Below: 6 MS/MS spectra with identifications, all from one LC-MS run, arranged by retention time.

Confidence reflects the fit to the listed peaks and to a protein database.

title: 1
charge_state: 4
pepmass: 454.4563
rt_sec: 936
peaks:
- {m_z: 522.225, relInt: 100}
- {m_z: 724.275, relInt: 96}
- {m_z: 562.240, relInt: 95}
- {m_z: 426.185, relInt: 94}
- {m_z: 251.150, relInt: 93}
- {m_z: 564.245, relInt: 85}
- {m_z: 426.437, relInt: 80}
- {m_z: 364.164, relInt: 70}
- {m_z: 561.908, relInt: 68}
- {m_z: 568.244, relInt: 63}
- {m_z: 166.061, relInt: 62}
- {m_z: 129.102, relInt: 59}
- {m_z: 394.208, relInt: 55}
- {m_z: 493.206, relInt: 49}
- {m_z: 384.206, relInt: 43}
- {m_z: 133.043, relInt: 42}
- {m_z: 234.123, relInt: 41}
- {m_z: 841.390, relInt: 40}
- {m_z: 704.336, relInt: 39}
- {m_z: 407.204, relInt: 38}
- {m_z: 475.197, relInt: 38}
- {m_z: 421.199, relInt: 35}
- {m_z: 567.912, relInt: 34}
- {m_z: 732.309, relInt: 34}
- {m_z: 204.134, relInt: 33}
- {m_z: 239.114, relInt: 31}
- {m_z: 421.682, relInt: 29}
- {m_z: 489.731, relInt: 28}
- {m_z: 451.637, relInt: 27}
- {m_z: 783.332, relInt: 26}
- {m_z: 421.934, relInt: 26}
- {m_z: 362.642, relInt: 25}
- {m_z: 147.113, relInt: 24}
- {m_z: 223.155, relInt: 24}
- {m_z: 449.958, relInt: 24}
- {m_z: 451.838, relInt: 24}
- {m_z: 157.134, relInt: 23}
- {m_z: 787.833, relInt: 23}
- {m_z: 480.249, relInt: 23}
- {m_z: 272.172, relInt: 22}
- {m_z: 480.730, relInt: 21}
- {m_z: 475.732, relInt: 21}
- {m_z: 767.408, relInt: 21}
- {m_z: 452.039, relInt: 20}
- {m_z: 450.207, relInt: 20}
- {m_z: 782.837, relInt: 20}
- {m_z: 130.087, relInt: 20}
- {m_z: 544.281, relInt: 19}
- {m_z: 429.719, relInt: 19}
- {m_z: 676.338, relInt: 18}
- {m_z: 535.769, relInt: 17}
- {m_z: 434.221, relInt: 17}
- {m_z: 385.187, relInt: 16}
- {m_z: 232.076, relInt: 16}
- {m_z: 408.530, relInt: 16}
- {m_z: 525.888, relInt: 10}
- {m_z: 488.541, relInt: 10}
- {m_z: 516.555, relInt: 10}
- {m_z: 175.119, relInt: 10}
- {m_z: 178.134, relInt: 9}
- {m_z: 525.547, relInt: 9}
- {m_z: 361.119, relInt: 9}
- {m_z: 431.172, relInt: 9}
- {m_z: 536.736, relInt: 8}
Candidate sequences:
- IHTGERPYHC[+57.0215]AEC[+57.0215]GK, probability 0.90
What each peak is: 147.11 [y1]; 204.13 [y2]; 364.16 [y3]; 493.21 [y4]; 564.25 [y5]; 724.28 [y6]; 362.64 [y6++]; 431.17 [y7++]; 732.31 [y12++]; 488.54 [y12+++]; 782.84 [y13++]; 522.23 [y13+++]; 567.91 [y14+++]; 426.19 [y14++++]; 251.15 [b2]; 129.10 [y1-H2O]; 130.09 [y1-NH3]; 475.20 [y4-H2O]; 223.16 [a2]; 449.96 [prec-H2O++++]; 450.21 [prec-NH3++++]; 361.12 [int. C[+57.0215]AE]; 133.04 [Imm-C(cam)]; 426.44 [y14++++ isotope]; 568.24 [y14+++ isotope]; 783.33 [y13++ isotope]

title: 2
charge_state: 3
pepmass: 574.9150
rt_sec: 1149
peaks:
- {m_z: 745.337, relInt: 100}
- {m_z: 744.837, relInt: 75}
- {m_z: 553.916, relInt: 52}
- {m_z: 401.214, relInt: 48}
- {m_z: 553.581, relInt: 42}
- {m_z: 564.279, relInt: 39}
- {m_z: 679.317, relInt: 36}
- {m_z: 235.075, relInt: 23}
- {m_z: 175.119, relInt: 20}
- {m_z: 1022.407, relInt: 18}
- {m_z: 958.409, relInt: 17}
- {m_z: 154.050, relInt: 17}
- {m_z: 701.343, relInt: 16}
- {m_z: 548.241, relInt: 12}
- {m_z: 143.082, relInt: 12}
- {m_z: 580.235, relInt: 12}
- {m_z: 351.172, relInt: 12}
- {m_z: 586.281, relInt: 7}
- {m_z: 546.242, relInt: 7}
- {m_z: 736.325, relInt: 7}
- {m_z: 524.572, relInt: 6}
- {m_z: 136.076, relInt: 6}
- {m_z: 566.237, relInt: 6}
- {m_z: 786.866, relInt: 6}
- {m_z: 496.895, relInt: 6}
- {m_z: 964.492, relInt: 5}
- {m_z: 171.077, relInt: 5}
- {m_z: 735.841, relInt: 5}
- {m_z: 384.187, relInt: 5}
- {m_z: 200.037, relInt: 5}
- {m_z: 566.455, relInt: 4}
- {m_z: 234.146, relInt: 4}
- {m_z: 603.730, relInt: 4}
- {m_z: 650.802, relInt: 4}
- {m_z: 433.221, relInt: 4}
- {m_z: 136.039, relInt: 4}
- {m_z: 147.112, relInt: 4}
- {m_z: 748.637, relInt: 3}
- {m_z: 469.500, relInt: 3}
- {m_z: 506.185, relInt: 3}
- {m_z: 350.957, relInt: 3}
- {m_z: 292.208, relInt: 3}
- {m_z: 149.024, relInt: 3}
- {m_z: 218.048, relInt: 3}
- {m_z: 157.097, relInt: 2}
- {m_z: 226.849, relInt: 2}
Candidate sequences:
- SM[+15.9949]MGEREGQHYPER, probability 0.99
What each peak is: 175.12 [y1]; 401.21 [y3]; 564.28 [y4]; 701.34 [y5]; 351.17 [y5++]; 586.28 [y9++]; 650.80 [y10++]; 679.32 [y11++]; 744.84 [y12++]; 496.90 [y12+++]; 235.08 [b2]; 1022.41 [b9]; 580.24 [b10++]; 384.19 [y3-NH3]; 736.33 [y12-NH3++]; 171.08 [b2-CH4SO]; 958.41 [b9-CH4SO]; 553.58 [prec-CH4SO+++]; 136.08 [Imm-Y]; 553.92 [prec-CH4SO+++ isotope]; 745.34 [y12++ isotope]

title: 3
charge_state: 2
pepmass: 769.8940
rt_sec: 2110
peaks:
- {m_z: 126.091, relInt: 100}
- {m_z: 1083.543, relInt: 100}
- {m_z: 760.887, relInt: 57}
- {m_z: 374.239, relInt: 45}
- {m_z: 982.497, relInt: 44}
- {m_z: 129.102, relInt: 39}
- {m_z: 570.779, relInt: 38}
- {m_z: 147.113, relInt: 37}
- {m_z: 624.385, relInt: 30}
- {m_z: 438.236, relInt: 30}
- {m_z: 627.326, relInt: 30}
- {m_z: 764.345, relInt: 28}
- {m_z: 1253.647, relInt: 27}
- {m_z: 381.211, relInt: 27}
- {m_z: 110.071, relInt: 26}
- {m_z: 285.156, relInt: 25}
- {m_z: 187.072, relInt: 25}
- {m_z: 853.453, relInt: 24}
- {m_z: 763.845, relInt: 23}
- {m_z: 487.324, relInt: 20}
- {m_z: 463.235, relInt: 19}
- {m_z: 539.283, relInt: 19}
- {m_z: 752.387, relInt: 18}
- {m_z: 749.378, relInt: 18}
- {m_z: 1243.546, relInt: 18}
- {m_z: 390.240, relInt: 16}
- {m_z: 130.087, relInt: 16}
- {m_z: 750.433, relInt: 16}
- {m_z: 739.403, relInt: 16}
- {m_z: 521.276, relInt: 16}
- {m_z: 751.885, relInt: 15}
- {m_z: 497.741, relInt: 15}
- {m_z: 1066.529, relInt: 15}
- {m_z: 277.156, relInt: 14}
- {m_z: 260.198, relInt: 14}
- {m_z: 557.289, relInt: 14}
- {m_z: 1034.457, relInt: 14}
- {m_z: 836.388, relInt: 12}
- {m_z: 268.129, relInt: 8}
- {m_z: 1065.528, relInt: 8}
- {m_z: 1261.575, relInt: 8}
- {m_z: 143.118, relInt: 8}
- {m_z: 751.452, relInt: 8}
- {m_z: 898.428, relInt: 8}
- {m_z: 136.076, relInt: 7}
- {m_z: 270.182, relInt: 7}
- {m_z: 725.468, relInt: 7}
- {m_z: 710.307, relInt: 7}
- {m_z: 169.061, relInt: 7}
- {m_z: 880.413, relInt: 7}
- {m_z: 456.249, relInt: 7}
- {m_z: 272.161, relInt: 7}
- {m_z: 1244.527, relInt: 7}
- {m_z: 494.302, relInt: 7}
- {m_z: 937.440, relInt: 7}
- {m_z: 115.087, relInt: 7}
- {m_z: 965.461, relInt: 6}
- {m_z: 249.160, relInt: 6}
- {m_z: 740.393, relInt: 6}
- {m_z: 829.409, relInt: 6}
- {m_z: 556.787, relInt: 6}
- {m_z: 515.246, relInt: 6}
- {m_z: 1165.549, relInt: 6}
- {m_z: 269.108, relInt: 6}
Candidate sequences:
- EGVK[+42.0106]TENDHINLK, probability 0.99
What each peak is: 147.11 [y1]; 260.20 [y2]; 374.24 [y3]; 487.32 [y4]; 624.39 [y5]; 739.40 [y6]; 853.45 [y7]; 982.50 [y8]; 1083.54 [y9]; 1253.65 [y10]; 627.33 [y10++]; 187.07 [b2]; 456.25 [b4]; 557.29 [b5]; 1165.55 [b10]; 129.10 [y1-H2O]; 130.09 [y1-NH3]; 965.46 [y8-NH3]; 1065.53 [y9-H2O]; 1066.53 [y9-NH3]; 169.06 [b2-H2O]; 268.13 [b3-H2O]; 438.24 [b4-H2O]; 539.28 [b5-H2O]; 1034.46 [b9-H2O]; 1261.58 [b11-H2O]; 760.89 [prec-H2O++]; 270.18 [int. VK[+42.0106]]; 272.16 [int. K[+42.0106]T]; 515.25 [int. K[+42.0106]TEN]; 110.07 [Imm-H]; 126.09 [Imm-K(ac)-NH3]; 143.12 [Imm-K(ac)]

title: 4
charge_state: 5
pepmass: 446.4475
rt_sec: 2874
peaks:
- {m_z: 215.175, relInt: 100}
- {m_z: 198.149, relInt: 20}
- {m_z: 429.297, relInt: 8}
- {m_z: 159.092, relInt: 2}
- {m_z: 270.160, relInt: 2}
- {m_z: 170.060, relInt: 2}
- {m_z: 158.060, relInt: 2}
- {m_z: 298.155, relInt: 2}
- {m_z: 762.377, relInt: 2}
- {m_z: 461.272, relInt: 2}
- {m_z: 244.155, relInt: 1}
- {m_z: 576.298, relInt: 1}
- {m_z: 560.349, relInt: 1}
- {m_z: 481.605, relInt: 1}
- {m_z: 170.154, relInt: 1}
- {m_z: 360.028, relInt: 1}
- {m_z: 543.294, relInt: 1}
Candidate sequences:
- WKIDDKPVKIDKWDGSAVK, probability 0.90
What each peak is: 461.27 [y5]; 576.30 [y6]; 762.38 [y7]; 481.61 [y13+++]; 543.29 [b4]; 298.16 [b2-NH3]; 159.09 [Imm-W]

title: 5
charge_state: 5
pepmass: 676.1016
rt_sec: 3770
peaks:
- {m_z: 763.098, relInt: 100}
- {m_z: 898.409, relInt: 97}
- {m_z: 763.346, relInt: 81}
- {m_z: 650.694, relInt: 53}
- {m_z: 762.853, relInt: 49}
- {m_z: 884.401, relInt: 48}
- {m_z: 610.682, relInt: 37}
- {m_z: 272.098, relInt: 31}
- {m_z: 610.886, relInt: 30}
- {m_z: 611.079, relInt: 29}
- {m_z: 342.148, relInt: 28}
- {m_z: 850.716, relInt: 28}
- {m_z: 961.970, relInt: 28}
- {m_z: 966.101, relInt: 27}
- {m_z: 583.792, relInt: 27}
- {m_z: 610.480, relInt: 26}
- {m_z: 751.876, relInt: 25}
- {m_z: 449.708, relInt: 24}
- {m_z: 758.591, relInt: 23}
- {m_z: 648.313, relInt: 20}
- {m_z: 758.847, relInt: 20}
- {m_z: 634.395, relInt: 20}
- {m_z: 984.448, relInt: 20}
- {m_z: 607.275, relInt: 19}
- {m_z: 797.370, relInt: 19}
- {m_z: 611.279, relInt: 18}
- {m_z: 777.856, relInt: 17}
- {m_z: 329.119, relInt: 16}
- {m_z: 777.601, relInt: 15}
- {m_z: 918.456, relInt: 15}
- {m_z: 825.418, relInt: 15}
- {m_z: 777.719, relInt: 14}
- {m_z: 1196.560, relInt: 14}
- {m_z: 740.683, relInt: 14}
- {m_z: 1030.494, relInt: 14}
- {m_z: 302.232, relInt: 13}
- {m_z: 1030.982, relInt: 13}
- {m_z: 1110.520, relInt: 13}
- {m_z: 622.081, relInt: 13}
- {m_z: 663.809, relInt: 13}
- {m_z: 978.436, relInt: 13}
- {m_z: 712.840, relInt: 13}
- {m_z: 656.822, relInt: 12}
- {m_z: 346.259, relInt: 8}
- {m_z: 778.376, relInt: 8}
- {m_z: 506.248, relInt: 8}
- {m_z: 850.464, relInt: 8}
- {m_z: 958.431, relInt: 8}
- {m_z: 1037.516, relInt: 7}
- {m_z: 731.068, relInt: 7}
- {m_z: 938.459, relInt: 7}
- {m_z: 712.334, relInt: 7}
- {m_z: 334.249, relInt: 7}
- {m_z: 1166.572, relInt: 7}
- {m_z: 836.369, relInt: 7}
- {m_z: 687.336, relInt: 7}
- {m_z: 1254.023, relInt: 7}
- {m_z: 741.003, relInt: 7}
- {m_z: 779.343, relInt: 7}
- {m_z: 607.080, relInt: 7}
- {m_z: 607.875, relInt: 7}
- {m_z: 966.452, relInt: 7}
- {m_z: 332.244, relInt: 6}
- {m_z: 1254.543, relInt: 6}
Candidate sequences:
- [+43.0058]-GGGGGPGGWTC[+57.0215]GLC[+57.0215]HSWFPERDEYVAHMKK, probability 0.90
What each peak is: 751.88 [y12++]; 825.42 [y13++]; 918.46 [y14++]; 961.97 [y15++]; 1030.49 [y16++]; 687.34 [y16+++]; 1110.52 [y17++]; 740.68 [y17+++]; 778.38 [y18+++]; 797.37 [y19+++]; 850.72 [y20+++]; 884.40 [y21+++]; 984.45 [y24+++]; 272.10 [b4]; 329.12 [b5]

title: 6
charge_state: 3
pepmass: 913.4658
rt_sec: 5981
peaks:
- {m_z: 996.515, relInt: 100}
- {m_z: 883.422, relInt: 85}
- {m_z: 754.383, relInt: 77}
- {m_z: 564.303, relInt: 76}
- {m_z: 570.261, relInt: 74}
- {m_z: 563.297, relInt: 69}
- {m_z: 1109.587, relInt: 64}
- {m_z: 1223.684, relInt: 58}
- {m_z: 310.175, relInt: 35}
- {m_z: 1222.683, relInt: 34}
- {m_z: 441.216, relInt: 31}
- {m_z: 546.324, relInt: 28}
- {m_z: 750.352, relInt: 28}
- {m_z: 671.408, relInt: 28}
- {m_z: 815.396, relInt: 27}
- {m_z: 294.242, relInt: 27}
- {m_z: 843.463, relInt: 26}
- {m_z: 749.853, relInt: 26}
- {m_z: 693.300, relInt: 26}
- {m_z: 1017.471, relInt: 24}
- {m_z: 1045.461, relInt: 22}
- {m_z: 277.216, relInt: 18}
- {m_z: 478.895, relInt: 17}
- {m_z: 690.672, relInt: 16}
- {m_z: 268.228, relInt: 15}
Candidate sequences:
- GASAGREWTEQETLLLLEALEMYK, probability 0.90
What each peak is: 310.18 [y2]; 441.22 [y3]; 570.26 [y4]; 754.38 [y6]; 883.42 [y7]; 996.52 [y8]; 1109.59 [y9]; 1222.68 [y10]; 1045.46 [b10]; 815.40 [b15++]; 693.30 [b13-H2O++]; 749.85 [b14-H2O++]; 750.35 [b14-NH3++]; 1017.47 [a10]

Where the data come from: In terms of species, the sample is from Homo sapiens. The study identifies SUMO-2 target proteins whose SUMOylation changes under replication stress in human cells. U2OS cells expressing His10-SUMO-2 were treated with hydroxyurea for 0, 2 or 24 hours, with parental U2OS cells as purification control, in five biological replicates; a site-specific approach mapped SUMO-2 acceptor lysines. The sample: strain: U2OS; treatment: untreated; time: 0 h; extract: His10-SUMO-2 conjugate purification (denaturing). The digesting enzyme was trypsin. The fragments were produced by HCD.